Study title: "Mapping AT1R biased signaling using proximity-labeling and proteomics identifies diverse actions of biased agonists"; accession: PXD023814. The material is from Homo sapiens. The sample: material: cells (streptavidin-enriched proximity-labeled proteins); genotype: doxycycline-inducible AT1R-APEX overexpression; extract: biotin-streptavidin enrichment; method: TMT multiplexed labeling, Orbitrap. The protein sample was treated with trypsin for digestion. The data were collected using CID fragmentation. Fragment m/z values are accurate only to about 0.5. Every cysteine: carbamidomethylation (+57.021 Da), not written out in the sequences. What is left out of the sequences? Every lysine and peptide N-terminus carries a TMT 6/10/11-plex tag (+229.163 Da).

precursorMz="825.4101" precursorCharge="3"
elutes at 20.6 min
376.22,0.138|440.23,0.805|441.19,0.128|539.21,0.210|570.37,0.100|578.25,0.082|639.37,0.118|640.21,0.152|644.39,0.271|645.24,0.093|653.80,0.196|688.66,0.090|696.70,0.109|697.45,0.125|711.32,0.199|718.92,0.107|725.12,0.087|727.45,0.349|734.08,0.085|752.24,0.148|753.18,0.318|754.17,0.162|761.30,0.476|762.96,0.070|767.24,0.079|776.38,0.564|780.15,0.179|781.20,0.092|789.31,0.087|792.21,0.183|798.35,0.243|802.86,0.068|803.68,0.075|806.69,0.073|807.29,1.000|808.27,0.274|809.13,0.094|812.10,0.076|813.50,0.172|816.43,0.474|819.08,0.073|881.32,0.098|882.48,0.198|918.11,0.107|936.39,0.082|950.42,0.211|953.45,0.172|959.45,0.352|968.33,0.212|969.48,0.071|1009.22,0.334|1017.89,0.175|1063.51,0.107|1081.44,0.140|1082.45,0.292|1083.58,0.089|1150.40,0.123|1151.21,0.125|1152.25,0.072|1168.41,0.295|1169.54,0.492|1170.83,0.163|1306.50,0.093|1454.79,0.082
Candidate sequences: {"YSGSEAGSLSHSEQNATVPAPR": "99%"}
Elemental formula: C101[13C]4H165N30[15N]O38 | Calculated mass: 2473.2036 Da | Intensity explained: 56% | Protein match: Protein phosphatase Slingshot homolog 2 (SSH2, Q76I76) | Taxon: Homo sapiens | Observed mass: 2473.208 Da
Peak annotations: 440.23 -> y4; 441.19 -> y4 isotope; 539.21 -> y5; 640.21 -> y6; 644.39 -> b11-H2O^2; 653.80 -> y12^2 or b11^2; 696.70 -> b12^2; 697.45 -> y13^2; 711.32 -> y7; 752.24 -> b13-H2O^2; 753.18 -> b5; 754.17 -> b5 isotope; 761.30 -> b13^2; 816.43 -> b14-H2O^2; 881.32 -> b7; 882.48 -> b15^2; 918.11 -> b16^2; 936.39 -> y9-NH3; 950.42 -> b8-H2O; 953.45 -> y9; 959.45 -> b17-H2O^2; 968.33 -> b8 or b17^2; 1017.89 -> b18^2; 1063.51 -> b9-H2O; 1081.44 -> b9; 1082.45 -> y10; 1083.58 -> y10 isotope; 1150.40 -> b21^2 or b10-H2O; 1168.41 -> b10; 1169.54 -> y11; 1306.50 -> y12